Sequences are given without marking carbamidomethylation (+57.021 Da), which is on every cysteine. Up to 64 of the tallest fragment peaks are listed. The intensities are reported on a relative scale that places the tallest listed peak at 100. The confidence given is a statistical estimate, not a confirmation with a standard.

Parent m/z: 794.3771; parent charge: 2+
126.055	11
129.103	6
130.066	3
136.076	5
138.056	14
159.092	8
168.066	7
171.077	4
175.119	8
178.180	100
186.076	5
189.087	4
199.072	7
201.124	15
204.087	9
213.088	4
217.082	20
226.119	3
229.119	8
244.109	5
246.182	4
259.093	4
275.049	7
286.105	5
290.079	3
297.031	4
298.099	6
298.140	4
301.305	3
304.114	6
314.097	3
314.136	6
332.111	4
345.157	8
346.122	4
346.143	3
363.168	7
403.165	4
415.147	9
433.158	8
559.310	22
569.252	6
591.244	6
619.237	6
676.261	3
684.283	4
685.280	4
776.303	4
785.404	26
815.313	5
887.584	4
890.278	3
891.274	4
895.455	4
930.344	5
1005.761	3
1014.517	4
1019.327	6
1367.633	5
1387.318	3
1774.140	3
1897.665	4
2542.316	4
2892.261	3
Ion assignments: y1-H2O+ (129.103) | a2+ (201.124) | b2+ (229.119) | y2+ (246.182) | b3-H2O+ (298.140) | y5+ (559.310) | y7+ (785.404) | y8-H2O+ (895.455) | y9+ (1014.517)
Sequences that fit:
* DLSEETQPEPTDVK (confidence 85%)
Precursor error: +5.3 ppm
Bond coverage: 5 of 13
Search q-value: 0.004
From protein: Breast carcinoma-amplified sequence 1 homolog (Bcas1, Q80YN3)
Location: 461-474
Organism: Mus musculus

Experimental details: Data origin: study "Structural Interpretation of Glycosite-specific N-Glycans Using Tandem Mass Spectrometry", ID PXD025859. Sample details: organism: Mus musculus; material: brain; treatment: fucosidase. The protease here was trypsin. The spectra come from Orbitrap Fusion Lumos, and fragmentation was by HCD.